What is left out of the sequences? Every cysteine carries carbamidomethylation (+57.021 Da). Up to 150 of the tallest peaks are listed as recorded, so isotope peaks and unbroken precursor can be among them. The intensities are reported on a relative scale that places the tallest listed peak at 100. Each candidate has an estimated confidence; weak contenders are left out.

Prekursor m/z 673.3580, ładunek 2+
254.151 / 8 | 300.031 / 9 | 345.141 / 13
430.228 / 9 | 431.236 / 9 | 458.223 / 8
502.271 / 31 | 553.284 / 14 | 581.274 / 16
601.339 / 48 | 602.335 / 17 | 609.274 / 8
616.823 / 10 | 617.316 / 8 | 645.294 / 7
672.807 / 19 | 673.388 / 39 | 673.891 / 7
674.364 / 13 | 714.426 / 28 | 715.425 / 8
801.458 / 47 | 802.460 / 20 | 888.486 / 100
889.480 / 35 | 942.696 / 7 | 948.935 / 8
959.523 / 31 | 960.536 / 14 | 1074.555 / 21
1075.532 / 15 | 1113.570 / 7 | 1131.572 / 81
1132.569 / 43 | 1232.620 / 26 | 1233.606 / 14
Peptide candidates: {"ITGN[Deamidated]ASSIVANAAR": 0.99}
Mods: deamidation on N4; Chemical formula: C55H96N18O21; Calculated monoisotopic mass: 1344.6997 Da; Mass error: +1.3 ppm; Backbone bonds with an ion: 9 of 13; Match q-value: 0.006; Residues whose order the peaks leave open: A10-R14
Peak labels:
mz,ion
502.271,y5
601.339,y6
714.426,y7
801.458,y8
888.486,y9
959.523,y10
1074.555,y11
1131.572,y12
1232.620,y13
458.223,b5
1113.570,y12-H2O
254.151,b3-H2O
430.228,a5
345.141,internal-TGN[Deamidated]A
715.425,y7 isotope
802.460,y8 isotope
1132.569,y12 isotope

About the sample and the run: Proteins were cut into peptides with trypsin. Acquisition was done on Orbitrap Exploris 480.